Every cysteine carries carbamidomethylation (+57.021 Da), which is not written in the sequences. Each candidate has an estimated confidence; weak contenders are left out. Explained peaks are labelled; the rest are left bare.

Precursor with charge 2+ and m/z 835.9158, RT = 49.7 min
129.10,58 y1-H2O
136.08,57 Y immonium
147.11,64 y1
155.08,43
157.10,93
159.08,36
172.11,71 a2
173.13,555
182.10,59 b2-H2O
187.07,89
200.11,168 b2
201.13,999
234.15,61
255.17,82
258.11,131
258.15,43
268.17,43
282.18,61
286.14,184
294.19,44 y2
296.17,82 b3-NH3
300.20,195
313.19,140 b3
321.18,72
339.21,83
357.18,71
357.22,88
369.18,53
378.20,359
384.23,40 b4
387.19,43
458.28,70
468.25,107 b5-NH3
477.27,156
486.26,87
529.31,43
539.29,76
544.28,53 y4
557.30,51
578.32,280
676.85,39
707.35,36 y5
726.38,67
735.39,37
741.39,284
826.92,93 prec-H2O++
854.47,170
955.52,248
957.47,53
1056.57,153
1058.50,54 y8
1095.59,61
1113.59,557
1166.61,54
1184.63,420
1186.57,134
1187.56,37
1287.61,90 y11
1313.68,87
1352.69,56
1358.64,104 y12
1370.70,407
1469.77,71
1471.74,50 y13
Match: QAIATGATSYYSYFK
Confidence: good, 90%
Chemical formula: C78H111N17O24; Share of listed intensity explained: 16%; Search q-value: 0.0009; Species: Brochothrix thermosphacta; Precursor neutral mass: 1669.817 Da
Apparently also in the isolation window: SLVGEAGTTLYTVGSSK, 2+, precursor 835.45. Ions: 201.13 [b2]; 234.15 [y2]; 300.20 [b3]; 321.18 [y3]; 357.22 [b4]; 378.20 [y4]; 477.27 [y5]; 486.26 [b5]; 557.30 [b6]; 578.32 [y6]; 741.39 [y7]; 854.47 [y8]; 955.52 [y9]; 1056.57 [y10]; 1113.59 [y11]; 1184.63 [y12]; 1313.68 [y13]; 1370.70 [y14]; 1469.77 [y15]

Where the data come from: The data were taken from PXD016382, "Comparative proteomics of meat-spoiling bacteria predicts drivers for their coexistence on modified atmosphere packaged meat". The sample: material: bacterial cells; medium: meat simulation medium; time: exponential growth phase. Digestion enzyme: trypsin. Spectra were acquired by HCD fragmentation; the instrument was Q Exactive HF-X.